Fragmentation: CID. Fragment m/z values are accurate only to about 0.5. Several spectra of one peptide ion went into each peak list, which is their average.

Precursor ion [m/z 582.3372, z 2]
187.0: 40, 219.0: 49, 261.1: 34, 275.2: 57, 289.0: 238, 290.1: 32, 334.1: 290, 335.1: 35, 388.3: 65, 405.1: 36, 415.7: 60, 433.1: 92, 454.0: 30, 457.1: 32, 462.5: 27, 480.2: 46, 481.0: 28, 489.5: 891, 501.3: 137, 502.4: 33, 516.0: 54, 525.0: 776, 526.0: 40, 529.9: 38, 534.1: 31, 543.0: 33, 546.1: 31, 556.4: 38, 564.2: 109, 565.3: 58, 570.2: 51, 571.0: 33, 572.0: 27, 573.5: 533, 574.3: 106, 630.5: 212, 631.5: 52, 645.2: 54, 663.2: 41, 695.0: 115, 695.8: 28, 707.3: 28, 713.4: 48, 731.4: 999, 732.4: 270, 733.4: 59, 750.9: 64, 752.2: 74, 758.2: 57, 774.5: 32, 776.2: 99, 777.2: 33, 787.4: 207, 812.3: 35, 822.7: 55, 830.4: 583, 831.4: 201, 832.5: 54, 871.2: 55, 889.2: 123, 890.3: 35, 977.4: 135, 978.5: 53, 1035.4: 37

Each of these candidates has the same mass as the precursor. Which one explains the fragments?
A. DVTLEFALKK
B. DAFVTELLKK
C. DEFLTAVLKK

Answer: B (DAFVTELLKK).

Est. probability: 0.99
Peak labels:
b2+: 187.0
y2+: 275.2
b3+: 334.1
y3+: 388.3
a4+: 405.1
b4+: 433.1
y8++: 489.5
y4+: 501.3
y4+ isotope: 502.4
y9++: 525.0
b5+: 534.1
precursor-H2O++: 573.5
y5+: 630.5
y5+ isotope: 631.5
b6-H2O+: 645.2
b6+: 663.2
y6-H2O+: 713.4
y6+: 731.4
y6+ isotope: 732.4
b7-H2O+: 758.2
b7+: 776.2
b7+ isotope: 777.2
y7+: 830.4
y7+ isotope: 831.4
b8+: 889.2
b8+ isotope: 890.3
y8+: 977.4
y8+ isotope: 978.5